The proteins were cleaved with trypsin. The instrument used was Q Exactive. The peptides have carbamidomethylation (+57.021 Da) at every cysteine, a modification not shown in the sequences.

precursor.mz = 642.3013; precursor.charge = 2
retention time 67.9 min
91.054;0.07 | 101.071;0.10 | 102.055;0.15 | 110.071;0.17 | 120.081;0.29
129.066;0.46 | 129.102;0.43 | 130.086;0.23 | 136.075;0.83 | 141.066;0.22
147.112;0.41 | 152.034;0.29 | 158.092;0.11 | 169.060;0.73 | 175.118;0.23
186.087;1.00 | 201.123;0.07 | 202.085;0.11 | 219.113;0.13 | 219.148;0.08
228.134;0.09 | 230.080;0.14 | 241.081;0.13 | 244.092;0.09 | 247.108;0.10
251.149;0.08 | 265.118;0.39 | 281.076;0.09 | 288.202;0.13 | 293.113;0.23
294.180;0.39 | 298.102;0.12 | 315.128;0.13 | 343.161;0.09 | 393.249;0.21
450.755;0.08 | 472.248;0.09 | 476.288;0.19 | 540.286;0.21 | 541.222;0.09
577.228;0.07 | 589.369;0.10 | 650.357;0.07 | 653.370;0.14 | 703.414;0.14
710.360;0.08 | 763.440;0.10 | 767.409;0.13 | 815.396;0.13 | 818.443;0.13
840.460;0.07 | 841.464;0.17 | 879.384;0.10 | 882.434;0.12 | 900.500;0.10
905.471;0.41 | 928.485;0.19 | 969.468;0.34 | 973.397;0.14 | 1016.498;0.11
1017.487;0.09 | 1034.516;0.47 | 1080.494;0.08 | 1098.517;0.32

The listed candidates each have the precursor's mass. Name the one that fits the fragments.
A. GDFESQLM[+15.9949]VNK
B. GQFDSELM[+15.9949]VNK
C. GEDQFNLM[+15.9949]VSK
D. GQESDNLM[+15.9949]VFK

The answer is D.

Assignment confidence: confident, 99%
Interpreted peaks: 186.087 b2; 169.060 b2-NH3; 1034.516 y9-CH4SO; 129.102 y1-H2O; 905.471 y8-CH4SO; 147.112 y1; 294.180 y2; 969.468 y8; 1098.517 y9; 120.081 Imm-F; 130.086 y1-NH3; 540.286 y4; 393.249 y3; 476.288 y4-CH4SO; 102.055 Imm-E; 653.370 y5; 703.414 y6-CH4SO; 973.397 b9-NH3; 767.409 y6; 818.443 y7-CH4SO; 315.128 b3; 882.434 y7; 298.102 b3-NH3; 158.092 a2; 101.071 Imm-Q; 589.369 y5-CH4SO; 343.161 int DNL; 1080.494 y9-H2O